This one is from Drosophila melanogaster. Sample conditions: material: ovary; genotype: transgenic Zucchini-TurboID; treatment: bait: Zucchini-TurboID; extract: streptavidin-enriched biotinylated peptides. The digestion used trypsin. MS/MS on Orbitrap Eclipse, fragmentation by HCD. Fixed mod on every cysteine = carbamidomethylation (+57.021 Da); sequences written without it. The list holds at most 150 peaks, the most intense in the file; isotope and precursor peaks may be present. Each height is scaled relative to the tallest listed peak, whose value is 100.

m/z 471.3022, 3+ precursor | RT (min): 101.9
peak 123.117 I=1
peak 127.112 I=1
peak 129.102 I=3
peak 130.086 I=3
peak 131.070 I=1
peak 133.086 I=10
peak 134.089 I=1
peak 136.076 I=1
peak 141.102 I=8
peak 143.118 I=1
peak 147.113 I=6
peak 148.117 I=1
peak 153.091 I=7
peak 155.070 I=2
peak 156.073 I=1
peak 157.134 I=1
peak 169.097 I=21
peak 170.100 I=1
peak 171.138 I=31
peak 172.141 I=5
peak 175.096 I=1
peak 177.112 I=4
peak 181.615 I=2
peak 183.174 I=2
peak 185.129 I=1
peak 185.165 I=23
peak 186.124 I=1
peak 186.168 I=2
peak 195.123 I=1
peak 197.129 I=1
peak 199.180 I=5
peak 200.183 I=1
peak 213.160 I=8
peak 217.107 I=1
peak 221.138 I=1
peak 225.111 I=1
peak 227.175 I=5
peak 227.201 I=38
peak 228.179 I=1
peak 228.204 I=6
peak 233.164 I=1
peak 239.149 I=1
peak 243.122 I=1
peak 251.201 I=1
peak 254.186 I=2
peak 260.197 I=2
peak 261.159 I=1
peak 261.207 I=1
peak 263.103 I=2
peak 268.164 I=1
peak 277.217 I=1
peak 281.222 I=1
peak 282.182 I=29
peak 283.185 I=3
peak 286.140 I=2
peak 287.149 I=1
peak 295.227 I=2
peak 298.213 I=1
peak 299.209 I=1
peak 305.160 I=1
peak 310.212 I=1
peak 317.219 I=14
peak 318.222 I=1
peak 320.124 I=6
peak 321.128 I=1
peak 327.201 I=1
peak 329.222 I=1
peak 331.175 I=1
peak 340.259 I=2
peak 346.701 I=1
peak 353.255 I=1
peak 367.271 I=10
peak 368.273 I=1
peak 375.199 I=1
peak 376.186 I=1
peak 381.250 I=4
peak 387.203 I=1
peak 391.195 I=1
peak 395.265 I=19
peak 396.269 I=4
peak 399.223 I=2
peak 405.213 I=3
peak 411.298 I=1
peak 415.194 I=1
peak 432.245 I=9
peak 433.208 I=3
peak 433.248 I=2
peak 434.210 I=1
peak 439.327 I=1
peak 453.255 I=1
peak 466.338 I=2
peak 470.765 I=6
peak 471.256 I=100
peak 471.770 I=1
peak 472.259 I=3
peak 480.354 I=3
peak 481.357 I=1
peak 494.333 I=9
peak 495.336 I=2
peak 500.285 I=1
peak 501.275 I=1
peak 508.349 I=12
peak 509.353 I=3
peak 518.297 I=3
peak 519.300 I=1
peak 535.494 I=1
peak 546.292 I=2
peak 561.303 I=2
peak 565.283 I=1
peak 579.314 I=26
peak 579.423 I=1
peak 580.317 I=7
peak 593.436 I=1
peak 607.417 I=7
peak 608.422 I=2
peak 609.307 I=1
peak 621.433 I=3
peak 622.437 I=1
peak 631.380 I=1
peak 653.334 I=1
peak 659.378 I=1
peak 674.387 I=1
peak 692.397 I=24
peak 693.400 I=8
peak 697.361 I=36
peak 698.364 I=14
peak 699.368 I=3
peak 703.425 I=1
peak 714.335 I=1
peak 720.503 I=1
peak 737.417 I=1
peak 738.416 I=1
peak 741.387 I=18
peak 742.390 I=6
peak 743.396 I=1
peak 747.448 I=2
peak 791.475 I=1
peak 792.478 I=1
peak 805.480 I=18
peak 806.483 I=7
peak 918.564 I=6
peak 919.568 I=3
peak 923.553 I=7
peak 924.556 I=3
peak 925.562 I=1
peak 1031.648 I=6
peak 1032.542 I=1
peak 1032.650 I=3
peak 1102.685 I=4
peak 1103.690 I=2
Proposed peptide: IVPALILLFDGLK
Confidence: high, 99%
Error: -0.2 ppm
Explained intensity: 43%
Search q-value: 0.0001
Protein: GH01576p (msk, Q86NK4)
Position in protein: 859-871
Protein's organism: Drosophila melanogaster
Ion assignments: 129.102 (y1-H2O), 130.086 (y1-NH3), 147.113 (y1), 148.117 (y1 M+1), 185.165 (a2), 186.168 (a2 M+1), 213.160 (b2), 260.197 (y2), 268.164 (internal-VPA), 282.182 (internal-PAL), 283.185 (internal-PAL M+1), 286.140 (internal-DGL), 298.213 (internal-ALI), 299.209 (y3-H2O), 310.212 (b3), 317.219 (y3), 318.222 (y3 M+1), 320.124 (internal-FDG), 321.128 (internal-FDG M+1), 340.259 (internal-LIL), 346.701 (y6(2+)), 353.255 (a4), 376.186 (internal-LFD), 381.250 (b4), 395.265 (internal-PALI), 396.269 (internal-PALI M+1), 411.298 (internal-ALIL), 432.245 (y4), 433.208 (internal-LFDG), 433.248 (y4 M+1), 434.210 (internal-LFDG M+1), 466.338 (a5), 494.333 (b5), 495.336 (b5 M+1), 508.349 (internal-PALIL), 509.353 (internal-PALIL M+1), 561.303 (y5-H2O), 579.314 (y5), 579.423 (a6), 580.317 (y5 M+1), 607.417 (b6), 608.422 (b6 M+1), 621.433 (internal-PALILL), 622.437 (internal-PALILL M+1), 674.387 (y6-H2O), 692.397 (y6), 693.400 (y6 M+1), 720.503 (b7), 805.480 (y7), 806.483 (y7 M+1), 918.564 (y8), 919.568 (y8 M+1), 1031.648 (y9), 1032.650 (y9 M+1), 1102.685 (y10), 1103.690 (y10 M+1)